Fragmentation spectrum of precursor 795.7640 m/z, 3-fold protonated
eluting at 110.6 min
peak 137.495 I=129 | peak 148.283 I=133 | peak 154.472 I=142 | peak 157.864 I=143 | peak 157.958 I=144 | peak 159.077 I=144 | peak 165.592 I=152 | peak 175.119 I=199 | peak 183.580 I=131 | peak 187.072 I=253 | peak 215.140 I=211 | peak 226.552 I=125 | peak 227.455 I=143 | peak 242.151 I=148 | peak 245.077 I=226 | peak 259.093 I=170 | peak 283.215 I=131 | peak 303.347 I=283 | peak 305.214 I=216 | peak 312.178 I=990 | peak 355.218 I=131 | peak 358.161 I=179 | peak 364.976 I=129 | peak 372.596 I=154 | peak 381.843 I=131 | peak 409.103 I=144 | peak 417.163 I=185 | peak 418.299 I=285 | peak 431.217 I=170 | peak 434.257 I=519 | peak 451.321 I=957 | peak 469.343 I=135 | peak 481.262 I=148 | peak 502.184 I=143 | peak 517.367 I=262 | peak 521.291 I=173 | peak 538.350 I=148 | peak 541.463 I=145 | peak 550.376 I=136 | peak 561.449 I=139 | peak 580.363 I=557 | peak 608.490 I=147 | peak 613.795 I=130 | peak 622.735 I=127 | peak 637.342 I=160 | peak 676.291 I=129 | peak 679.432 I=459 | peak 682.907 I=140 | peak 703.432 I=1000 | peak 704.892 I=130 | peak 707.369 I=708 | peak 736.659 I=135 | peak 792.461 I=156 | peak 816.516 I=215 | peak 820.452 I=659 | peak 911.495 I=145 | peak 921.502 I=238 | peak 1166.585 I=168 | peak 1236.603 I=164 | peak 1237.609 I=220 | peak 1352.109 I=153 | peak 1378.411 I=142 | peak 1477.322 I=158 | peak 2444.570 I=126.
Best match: (+304.21)-ESWLTGEEIEDIVEK(+304.21)
Est. probability: 0.99
Elemental formula: C94[13C]14H171N19[15N]4O36
Calculated monoisotopic mass: 2384.2608 Da
Precursor mass error: +3.9 ppm
Cleavages seen: 9 of 14
Protein's organism: Rattus norvegicus
Observed mass: 2384.270 Da
What each peak is:
  305.214 whole tag
  358.161 int IED
  417.163 int TGEE
  434.257 b1
  451.321 y1
  521.291 b2
  580.363 y2
  679.432 y3
  707.369 b3
  792.461 a4
  820.452 b4
  921.502 b5
  1236.603 b8
  1237.609 b8 isotope
Probable co-eluting peptide: (+304.21)-IVGELEQM(+15.99)VSEDVPLDHR [z=3] - y1 175.119, y2 312.178, b2 517.367, y5 637.342, b4 703.432, b5 816.516, y10 1166.585

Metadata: The sample originates from Rattus norvegicus. Proteins were digested with trypsin. Instrument used: Orbitrap Fusion. Fragmentation used: HCD.